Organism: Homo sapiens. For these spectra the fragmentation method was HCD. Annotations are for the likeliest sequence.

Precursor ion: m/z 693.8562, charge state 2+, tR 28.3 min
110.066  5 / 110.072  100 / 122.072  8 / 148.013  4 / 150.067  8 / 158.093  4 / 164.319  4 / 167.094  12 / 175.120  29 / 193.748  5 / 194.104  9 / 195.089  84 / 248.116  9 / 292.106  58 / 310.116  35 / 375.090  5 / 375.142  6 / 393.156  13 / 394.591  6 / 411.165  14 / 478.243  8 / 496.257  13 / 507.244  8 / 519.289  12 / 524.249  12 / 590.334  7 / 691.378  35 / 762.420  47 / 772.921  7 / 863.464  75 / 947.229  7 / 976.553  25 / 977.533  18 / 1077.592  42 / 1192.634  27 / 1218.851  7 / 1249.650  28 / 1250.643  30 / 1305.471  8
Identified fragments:
* 175.120 = y(1) +R
* 519.289 = y(5)
* 590.334 = y(6) +A
* 691.378 = y(7) +T
* 762.420 = y(8) +A
* 863.464 = y(9) +T
* 976.553 = y(10) +L
* 1077.592 = y(11) +T
* 1192.634 = y(12) +D
* 1249.650 = y(13) +G
* 195.089 = b(2) +HG
* 310.116 = b(3) +D
* 411.165 = b(4) +T
* 524.249 = b(5) +L
* 158.093 = y(1)-17
* 292.106 = b(3)-18
* 393.156 = b(4)-18
* 167.094 = a(2)
* 496.257 = a(5)
* 110.072 = immonium H
* 1250.643 = y(13) isotope
Sequence: HGDTLTATATATAR
ID confidence: 0.99
Alternatives: -
Molecular formula: C56H95N19O22; Calculated monoisotopic mass: 1385.6899 Da; Error: +5.7 ppm; Explained intensity: 84%; From protein: Intercellular adhesion molecule 3 (ICAM3, P32942); Location: 270-283; Neutral mass: 1385.698 Da